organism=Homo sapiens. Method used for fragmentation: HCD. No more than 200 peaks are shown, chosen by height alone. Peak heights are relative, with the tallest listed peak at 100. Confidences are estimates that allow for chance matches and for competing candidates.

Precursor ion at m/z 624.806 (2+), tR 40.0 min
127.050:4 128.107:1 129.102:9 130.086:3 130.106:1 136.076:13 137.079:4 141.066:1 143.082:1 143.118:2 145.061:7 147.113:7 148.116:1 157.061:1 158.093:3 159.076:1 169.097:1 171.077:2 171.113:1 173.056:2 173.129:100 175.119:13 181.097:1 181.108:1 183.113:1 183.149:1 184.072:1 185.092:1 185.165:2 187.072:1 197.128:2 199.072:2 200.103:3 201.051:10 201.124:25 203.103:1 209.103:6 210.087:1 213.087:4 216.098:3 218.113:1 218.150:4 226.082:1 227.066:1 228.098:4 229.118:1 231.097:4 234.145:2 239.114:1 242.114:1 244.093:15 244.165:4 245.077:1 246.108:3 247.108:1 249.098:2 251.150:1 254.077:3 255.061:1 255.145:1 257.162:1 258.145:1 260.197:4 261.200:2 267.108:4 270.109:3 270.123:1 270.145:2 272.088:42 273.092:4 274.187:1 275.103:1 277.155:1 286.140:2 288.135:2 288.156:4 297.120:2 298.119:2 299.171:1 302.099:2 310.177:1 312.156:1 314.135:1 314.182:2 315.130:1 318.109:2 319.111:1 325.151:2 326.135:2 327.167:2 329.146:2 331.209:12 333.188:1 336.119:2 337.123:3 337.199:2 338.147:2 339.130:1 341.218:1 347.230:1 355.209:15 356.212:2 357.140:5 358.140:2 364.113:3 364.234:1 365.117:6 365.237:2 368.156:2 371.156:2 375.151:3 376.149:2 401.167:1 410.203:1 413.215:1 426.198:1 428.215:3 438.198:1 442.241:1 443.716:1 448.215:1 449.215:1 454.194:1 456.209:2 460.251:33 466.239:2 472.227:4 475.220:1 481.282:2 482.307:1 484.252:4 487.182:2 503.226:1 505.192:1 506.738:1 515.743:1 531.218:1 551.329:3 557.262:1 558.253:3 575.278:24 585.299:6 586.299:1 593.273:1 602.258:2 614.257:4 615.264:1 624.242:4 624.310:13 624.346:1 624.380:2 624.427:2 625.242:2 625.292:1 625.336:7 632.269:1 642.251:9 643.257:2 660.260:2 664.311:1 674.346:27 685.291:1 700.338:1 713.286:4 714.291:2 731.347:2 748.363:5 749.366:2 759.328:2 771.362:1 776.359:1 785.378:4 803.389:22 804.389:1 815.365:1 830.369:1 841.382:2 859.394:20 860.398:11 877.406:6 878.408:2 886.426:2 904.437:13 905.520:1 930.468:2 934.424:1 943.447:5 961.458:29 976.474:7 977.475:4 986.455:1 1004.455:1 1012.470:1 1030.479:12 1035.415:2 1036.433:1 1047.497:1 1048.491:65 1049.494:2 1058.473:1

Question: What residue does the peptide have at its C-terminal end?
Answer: R (arginine).

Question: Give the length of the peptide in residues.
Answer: 12 residues long.

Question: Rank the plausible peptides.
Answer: SLSGTQ(deam)VDEGVR
Probability correct: 0.99

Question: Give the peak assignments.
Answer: 127.050 is internal SG-H2O, 141.066 is internal GT-H2O, 145.061 is internal SG, 158.093 is y1-NH3, 159.076 is internal GT, 173.129 is a2, 175.119 is y1, 183.113 is b2-H2O, 187.072 is internal EG, 201.124 is b2, 203.103 is internal TQ(deam)-CO, 213.087 is internal TQ(deam)-H2O, 227.066 is internal DE-H2O, 228.098 is internal SGT-H2O, 229.118 is internal Q(deam)V, 231.097 is internal TQ(deam), 245.077 is internal DE, 246.108 is internal SGT, 257.162 is y2-NH3, 258.145 is internal LSG, 270.145 is b3-H2O, 274.187 is y2, 286.140 is internal EGV, 288.156 is b3, 302.099 is internal DEG, 314.182 is y3-NH3, 327.167 is b4-H2O, 331.209 is y3, 375.151 is internal SGTQ(deam), 401.167 is internal VDEG, 428.215 is b5-H2O, 442.241 is y4-H2O, 443.716 is y8-H2O 2+, 460.251 is y4, 472.227 is y9-H2O 2+, 515.743 is y10-H2O 2+, 557.262 is b6-H2O, 558.253 is y5-NH3, 785.378 is y7-H2O, 803.389 is y7, 804.389 is y7 isotope, 886.426 is y8-H2O, 904.437 is y8, 943.447 is y9-H2O, 961.458 is y9, 1030.479 is y10-H2O, 1048.491 is y10, 1049.494 is y10 isotope

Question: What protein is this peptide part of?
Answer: Dihydropyrimidinase-related protein 3 (DPYSL3, Q14195), residues 539 to 550.

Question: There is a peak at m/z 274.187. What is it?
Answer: The ion observed at m/z 274.187 is y2. It represents the last 2 residues (VR), charge 1+.